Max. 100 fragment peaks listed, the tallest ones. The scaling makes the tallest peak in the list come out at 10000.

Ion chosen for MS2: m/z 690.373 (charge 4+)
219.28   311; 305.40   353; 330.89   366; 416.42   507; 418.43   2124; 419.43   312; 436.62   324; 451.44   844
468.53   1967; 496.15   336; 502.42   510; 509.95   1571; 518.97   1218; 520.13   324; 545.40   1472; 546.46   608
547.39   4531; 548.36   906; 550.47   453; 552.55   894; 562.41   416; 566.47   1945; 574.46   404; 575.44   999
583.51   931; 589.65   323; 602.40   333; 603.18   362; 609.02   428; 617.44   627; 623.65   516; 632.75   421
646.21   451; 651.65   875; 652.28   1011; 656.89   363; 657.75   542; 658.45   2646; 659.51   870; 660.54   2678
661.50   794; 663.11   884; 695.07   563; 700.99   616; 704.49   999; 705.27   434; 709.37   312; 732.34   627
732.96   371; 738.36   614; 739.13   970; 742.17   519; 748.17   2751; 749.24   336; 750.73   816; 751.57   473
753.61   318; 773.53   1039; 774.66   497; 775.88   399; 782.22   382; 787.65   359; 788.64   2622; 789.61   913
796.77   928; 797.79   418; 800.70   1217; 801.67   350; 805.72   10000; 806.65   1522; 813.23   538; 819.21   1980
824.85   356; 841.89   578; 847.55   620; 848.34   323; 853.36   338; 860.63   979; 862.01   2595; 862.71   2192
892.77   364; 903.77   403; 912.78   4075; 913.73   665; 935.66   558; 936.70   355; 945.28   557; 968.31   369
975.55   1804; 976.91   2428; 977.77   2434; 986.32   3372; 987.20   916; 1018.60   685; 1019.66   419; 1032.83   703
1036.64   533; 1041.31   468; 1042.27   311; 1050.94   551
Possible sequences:
#1 [+304.2054]-IELQM[+15.9949]TLDSK[+304.2054]DSDIEQLR (0.99)
PTMs: an iTRAQ 8-plex tag on the N-terminus, oxidation on M5 and an iTRAQ 8-plex tag on K10 | Chemical formula: C103[13C]14H200N30[15N]2O41S | Matched intensity: 52%
Peaks accounted for:
416.42	y3
418.43	b1
419.43	b1 M+1
468.53	b5^2
545.40	y4
546.46	y4 M+1
547.39	b2
548.36	b2 M+1
575.44	b7^2 or y12^3
658.45	y5
659.51	y5 M+1
660.54	b3
661.50	b3 M+1
704.49	y9^2
748.17	y10^2
773.53	y6
774.66	y6 M+1
788.64	b4
789.61	b4 M+1
805.72	y11^2
860.63	y7
862.01	y12^2
912.78	y13^2
935.66	b5
936.70	b5 M+1
975.55	y8
986.32	y14^2
1036.64	b6

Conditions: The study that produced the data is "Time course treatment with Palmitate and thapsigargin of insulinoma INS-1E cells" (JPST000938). Species: Rattus rattus. The sample: material: INS-1E insulinoma cells; strain: INS-1E. Protease used: trypsin. Data were collected with CID fragmentation on LTQ Orbitrap Velos. Low-resolution MS/MS; allow 0.5 m/z on fragment masses.